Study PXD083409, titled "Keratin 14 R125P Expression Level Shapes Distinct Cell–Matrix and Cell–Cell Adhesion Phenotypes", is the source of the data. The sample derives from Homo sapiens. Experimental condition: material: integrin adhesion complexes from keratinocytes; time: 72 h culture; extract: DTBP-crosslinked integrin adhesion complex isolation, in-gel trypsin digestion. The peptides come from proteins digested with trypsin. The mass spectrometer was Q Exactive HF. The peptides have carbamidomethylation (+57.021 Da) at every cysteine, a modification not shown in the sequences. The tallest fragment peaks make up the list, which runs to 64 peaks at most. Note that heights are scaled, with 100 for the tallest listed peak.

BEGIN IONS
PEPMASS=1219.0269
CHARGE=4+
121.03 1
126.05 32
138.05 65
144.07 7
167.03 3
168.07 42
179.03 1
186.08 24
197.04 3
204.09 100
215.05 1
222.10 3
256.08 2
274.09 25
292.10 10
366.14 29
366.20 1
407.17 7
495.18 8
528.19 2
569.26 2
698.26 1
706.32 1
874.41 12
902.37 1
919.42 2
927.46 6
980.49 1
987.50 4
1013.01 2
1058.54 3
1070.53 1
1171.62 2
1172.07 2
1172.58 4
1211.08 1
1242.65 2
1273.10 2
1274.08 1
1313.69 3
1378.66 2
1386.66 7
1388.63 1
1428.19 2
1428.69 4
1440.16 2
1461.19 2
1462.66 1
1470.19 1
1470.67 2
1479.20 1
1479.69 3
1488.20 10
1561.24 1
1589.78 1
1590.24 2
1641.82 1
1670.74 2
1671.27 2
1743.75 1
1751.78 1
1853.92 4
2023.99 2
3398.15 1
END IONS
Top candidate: N[Glycan:HexNAc5Hex4Fuc1NeuAc1]ISDGFDGIPDNVDAALALPAHSYSGR
Estimated probability: 90%
PTMs: an N-glycan of composition HexNAc5Hex4Fuc1NeuAc1 on N1 | Formula: C201H314N40O99 | Theoretical neutral mass: 4872.0766 Da | Error: +0.4 ppm | Explained intensity: 79% | Cleavages seen: 13 of 26 | Protein: Vitronectin (VTN, P04004) | Location: 242-268 | Measured neutral mass: 4872.078 Da | Residues whose order the peaks leave open: N1-I2, S3-D4, G5-D7, G8-I9, P10-D11, N12-D14, P20-A21, S23-R27
Fragment annotation: 569.26 y5, 706.32 y6, 874.41 y8, 987.50 y9, 1058.54 y10, 1171.62 y11, 1242.65 y12, 1313.69 y13, 1641.82 y16, 1853.92 y18, 927.46 y18^2, 2023.99 y20, 1172.07 y23^2, 1273.10 y25^2, 919.42 b9, 902.37 b9-NH3, 138.05 ox HexNAc fragment, 144.07 ox HexNAc fragment, 168.07 ox HexNAc-2H2O, 186.08 ox HexNAc-H2O, 204.09 ox HexNAc, 274.09 ox NeuAc-H2O, 292.10 ox NeuAc, 366.14 ox HexHexNAc, 528.19 ox Hex2HexNAc, 1386.66 Y0^2, 1488.20 Y1^2, 1561.24 Y1+Fuc^2, 1670.74 Y3^2, 1751.78 Y4^2